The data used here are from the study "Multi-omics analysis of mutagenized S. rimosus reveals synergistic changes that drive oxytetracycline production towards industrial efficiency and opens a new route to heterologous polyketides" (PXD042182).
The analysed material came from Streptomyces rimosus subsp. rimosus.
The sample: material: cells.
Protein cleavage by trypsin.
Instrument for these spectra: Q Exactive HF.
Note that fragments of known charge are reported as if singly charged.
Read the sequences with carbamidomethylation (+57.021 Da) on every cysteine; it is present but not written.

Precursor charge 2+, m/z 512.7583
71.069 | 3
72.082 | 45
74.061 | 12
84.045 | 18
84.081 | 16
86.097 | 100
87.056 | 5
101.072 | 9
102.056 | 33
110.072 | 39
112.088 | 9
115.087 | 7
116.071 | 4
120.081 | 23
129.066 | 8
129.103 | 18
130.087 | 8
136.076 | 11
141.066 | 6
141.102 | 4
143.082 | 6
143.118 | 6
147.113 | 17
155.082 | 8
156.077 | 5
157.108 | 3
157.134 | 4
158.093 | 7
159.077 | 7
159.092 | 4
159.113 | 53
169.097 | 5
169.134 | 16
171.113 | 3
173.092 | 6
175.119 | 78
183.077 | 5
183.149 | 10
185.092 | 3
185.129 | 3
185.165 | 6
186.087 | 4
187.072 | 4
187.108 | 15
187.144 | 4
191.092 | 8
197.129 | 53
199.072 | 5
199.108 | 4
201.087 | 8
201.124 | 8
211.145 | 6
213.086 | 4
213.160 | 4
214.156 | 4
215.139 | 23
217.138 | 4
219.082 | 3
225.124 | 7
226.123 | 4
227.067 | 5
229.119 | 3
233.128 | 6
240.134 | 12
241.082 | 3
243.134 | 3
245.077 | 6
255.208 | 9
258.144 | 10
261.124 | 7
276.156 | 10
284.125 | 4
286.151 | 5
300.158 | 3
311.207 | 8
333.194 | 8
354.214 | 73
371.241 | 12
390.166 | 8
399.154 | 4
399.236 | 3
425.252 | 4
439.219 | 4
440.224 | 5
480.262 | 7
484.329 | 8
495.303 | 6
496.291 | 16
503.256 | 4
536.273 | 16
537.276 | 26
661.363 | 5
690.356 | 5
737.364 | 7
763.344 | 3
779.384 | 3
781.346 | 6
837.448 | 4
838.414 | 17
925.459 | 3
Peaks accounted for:
147.113  y1
333.194  y2
480.262  y3
737.364  y6
838.414  y7
187.108  b2
129.103  y1-H2O
130.087  y1-NH3
169.097  b2-H2O
159.113  a2
72.082  imm(V)
74.061  imm(T)
84.045  imm(E-H2O)
84.081  imm(K-NH3)
102.056  imm(E)
120.081  imm(F)
159.092  imm(W)
Proposed peptide: SVTGAEFWK (0.99)
Mods: none
Chemical formula: C48H69N11O14
Mass error: -0.5 ppm
Bond coverage: 5 of 8
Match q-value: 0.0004
Protein's organism: Streptomyces rimosus
Neutral mass: 1023.502 Da
Residues the ladder does not order: S1-V2, G4-E6